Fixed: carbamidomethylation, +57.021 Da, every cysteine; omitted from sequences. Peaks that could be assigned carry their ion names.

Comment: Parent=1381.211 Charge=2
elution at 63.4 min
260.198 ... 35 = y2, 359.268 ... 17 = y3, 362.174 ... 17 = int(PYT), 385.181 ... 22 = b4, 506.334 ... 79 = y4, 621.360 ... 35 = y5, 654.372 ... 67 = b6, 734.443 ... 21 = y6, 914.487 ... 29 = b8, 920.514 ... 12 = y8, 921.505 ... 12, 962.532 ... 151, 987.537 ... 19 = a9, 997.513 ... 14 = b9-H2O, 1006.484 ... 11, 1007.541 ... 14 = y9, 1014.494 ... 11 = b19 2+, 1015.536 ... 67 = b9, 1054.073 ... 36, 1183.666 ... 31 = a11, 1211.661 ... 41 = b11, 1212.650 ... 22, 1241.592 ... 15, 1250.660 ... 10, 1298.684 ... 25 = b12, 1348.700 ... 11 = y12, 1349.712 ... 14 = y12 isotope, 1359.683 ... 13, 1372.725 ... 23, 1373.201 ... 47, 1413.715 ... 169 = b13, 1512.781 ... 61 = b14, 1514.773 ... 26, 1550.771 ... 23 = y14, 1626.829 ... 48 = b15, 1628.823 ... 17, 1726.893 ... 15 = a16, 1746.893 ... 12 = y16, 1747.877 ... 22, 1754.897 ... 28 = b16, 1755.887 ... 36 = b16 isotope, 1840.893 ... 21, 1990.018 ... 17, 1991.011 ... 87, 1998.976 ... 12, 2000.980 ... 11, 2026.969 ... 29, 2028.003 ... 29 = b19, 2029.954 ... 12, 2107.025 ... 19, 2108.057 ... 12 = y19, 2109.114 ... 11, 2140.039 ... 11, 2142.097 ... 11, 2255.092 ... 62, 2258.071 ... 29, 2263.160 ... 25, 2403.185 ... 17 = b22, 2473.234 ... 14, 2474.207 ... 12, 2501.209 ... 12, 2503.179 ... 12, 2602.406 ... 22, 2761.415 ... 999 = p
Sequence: GNNVIRPYTPVSDVNQSGEIDFVIK - 99%
Calculated mass: 2760.4083 Da; Explained intensity: 71%; Bonds covered: 16 of 24; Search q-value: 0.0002; Protein match: NADH-cytochrome b5 reductase 2 (MCR1, Q59M70); Protein's organism: Candida albicans; Stretches of unproven order: G1-V4, I5-R6, P7-Y8, P10-V11, G18-E19, I24-K25

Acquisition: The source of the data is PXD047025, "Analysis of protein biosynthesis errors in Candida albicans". The biological material was derived from Candida albicans. Glass-bead lysis, then 12% SDS-PAGE with 8 gel fractions per lane and in-gel tryptic digestion. C18 nanoLC with a 92 min gradient on a Q Exactive, DDA top-10 HCD. Reinjections used exclusion lists of the most abundant peptides. The peptides come from proteins digested with trypsin. MS/MS acquired on Q Exactive.